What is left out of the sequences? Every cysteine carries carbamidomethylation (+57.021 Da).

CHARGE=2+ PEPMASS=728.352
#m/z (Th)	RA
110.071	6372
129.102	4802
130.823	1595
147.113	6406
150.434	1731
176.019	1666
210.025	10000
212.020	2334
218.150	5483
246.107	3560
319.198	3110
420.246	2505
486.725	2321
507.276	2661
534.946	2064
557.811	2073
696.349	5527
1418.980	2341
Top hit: unassigned
Observed mass: 1454.689 Da

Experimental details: The sample was taken from Arabidopsis thaliana. Instrument used: Q Exactive.